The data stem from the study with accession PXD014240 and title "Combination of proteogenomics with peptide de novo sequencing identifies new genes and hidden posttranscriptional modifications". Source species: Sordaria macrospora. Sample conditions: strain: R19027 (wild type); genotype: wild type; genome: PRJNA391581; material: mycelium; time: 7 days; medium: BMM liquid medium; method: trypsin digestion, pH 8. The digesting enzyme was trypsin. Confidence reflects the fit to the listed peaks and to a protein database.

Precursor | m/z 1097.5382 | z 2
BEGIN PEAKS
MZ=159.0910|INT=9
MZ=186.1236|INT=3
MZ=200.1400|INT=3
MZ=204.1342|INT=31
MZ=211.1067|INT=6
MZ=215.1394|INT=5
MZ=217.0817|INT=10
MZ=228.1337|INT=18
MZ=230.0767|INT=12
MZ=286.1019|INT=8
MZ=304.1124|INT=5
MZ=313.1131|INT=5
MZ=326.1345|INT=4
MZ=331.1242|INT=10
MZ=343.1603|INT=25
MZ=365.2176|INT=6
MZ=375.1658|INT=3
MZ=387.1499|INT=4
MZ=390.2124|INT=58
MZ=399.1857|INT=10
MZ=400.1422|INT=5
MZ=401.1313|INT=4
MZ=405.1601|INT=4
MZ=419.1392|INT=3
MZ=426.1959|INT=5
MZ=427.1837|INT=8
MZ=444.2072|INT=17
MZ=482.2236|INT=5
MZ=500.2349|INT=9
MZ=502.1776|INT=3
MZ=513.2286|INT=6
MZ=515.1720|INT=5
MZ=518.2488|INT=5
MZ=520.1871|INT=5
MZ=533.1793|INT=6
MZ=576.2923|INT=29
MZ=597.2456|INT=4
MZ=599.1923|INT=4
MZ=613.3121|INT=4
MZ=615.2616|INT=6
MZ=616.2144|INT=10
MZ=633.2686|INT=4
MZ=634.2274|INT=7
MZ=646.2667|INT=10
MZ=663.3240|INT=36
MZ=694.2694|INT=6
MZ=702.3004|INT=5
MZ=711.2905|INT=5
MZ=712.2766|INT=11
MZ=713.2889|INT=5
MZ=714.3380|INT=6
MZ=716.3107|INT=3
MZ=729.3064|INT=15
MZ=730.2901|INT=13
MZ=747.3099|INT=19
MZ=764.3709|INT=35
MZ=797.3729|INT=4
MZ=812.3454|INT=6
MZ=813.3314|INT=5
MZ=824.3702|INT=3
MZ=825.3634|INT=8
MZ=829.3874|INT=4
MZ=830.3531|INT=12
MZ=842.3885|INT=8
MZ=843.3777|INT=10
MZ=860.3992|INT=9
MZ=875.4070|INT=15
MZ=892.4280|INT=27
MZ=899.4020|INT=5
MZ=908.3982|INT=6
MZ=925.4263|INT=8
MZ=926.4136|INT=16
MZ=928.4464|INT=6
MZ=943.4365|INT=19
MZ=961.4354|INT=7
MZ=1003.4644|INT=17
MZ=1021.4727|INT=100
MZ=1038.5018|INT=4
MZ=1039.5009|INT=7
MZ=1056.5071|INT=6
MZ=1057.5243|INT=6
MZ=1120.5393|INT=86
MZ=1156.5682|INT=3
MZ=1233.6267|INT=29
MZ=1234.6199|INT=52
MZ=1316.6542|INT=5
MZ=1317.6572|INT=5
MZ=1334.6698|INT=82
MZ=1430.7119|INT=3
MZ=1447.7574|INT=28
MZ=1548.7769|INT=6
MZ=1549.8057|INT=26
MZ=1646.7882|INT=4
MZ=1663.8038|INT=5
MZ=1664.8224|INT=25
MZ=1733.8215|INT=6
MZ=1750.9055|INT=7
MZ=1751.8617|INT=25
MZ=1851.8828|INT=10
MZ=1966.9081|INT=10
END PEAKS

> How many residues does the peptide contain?
Peptide length = 19 residues.

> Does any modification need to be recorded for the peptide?
None.

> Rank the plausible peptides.
INDTSDTLTLVEQTSWWGK
Match probability: 99%

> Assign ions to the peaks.
mz,ion
1021.47,y_8
1120.54,y_9
1334.67,y_11
390.21,y_3
663.32,y_5
764.37,y_6
204.13,y_2
576.29,y_4
1233.63,y_10
1447.76,y_12
892.43,y_7
343.16,b_3
747.31,b_7
943.44,b_9-H2O
228.13,b_2
444.21,b_4
1003.46,y_8-H2O
729.31,b_7-H2O
875.41,y_7-NH3
730.29,b_7-NH3
230.08,internal-ND
843.38,b_8-NH3
217.08,internal-DT
646.27,b_6
331.12,internal-NDT
860.40,b_8
159.09,immonium W
842.39,b_8-H2O
286.10,internal-DTS-H2O
427.18,b_4-NH3
961.44,b_9
513.23,b_5-H2O
1056.51,b_10-H2O
1733.82,y_15-NH3
211.11,b_2-NH3
304.11,internal-DTS
313.11,internal-NDT-H2O
1317.66,y_11-NH3
1316.65,y_11-H2O
215.14,internal-TL
426.20,b_4-H2O
1646.79,y_14-NH3
405.16,internal-TSDT
326.13,b_3-NH3
186.12,y_2-H2O
419.14,internal-DTSD
1156.57,b_11-NH3
200.14,a_2
375.17,internal-TSW

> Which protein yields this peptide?
Fruit body lectin homologue (tap1, Q50IV4), residues 10 to 28.

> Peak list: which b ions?
b2, b3, b4, b6, b7, b8 and b9.

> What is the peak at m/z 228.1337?
Peak m/z 228.1337 -> b_2: the first 2 residues (IN), charge 1+.

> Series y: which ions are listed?
y2, y3, y4, y5, y6, y7, y8, y9, y10, y11 and y12.